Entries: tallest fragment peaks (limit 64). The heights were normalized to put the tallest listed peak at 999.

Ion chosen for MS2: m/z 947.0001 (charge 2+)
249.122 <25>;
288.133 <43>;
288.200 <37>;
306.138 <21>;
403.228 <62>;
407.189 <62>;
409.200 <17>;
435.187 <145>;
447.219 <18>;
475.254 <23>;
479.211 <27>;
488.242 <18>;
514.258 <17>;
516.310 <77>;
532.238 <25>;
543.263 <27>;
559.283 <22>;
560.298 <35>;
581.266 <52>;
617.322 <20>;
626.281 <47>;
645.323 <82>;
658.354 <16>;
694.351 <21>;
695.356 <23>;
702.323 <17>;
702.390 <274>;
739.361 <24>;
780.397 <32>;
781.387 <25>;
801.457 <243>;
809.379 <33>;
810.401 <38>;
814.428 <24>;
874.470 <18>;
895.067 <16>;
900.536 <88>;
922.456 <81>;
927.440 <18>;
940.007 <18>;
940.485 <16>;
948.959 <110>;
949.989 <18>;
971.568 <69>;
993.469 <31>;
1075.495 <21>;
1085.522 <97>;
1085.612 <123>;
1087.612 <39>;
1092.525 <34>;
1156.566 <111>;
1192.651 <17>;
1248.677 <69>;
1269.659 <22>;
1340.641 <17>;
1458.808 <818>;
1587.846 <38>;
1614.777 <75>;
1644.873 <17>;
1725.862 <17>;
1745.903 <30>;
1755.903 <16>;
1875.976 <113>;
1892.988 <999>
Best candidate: FTGEPLYNAVVWLDLR
Confidence: high
Molecular formula: C90H133N21O24; Calculated mass: 1891.9832 Da; Protein: glycerol kinase (Gykl1, Q8C635); Protein positions: 103-118; Measured neutral mass: 1891.986 Da; Order not shown by the fragments: L15-R16
Peaks accounted for:
b2: 249.122
b3-H2O: 288.133
y2: 288.200
y3: 403.228
a4: 407.189
b4: 435.187
y4: 516.310
b5: 532.238
internal PLYNA: 559.283
b6: 645.323
internal PLYNAV: 658.354
y5: 702.390
y6: 801.457
y14-NH3^2+: 814.428
y7: 900.536
y8: 971.568
b9: 993.469
b10-NH3: 1075.495
y9: 1085.612
b10: 1092.525
y10: 1248.677
y12: 1458.808
y13: 1587.846
y14: 1644.873
y15: 1745.903
p: 1892.988

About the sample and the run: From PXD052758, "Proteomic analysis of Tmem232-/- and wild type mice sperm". Sample from Mus musculus. Recorded for this sample: material: sperm from caudal epididymis; time: 8 weeks old; multiplexed genotypes: Tmem232 knockout and wild type. Enzyme used for proteolysis: trypsin. Mass spectrometer used: timsTOF Pro. Charge deconvolution was applied to those fragments whose charge was readable.